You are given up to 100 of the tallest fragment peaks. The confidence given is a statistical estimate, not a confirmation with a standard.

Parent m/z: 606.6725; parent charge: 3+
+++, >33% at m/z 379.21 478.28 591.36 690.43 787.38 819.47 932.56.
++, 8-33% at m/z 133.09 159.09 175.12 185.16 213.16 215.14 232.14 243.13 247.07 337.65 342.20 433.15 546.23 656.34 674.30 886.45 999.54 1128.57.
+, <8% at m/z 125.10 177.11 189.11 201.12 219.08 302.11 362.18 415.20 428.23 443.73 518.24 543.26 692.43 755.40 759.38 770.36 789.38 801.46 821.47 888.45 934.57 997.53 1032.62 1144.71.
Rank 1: MDWLQLVLEVLVFGR (confidence 99%)
Mods: none | Formula: C86H136N20O21S | Theoretical neutral mass: 1816.9910 Da | Precursor mass error: +2.6 ppm | Share of listed intensity explained: 91% | Cleavages seen: 13 of 14 | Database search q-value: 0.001 | Protein: Spectrin beta chain (Sptbn2, Q68FG2) | Location: 2006-2020
Assigned peaks: 478.28 y4+, 591.36 y5+, 379.21 y3+, 819.47 y7+, 932.56 y8+, 690.43 y6+, 787.38 b6+, 674.30 b5+, 886.45 b7+, 243.13 internal LE, 159.09 immonium W, 185.16 internal LV-CO, 213.16 internal LV, 433.15 b3+, 232.14 y2+, 546.23 b4+, 175.12 y1+, 1128.57 b9+, 999.54 b8+, 215.14 internal LE-CO, 247.07 b2+, 342.20 internal VLE, 362.18 y3-NH3+, 428.23 internal WLQ, 302.11 internal DW, 518.24 a4+, 543.26 internal DWLQ, 759.38 a6+, 801.46 y7-H2O+, 415.20 internal DWL, 770.36 b6-NH3+, 219.08 a2+, 1144.71 y10+

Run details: The biological source of the sample is Mus musculus. Conditions of this sample: material: brain. The enzyme used for digestion was trypsin. Data acquired on Q Exactive.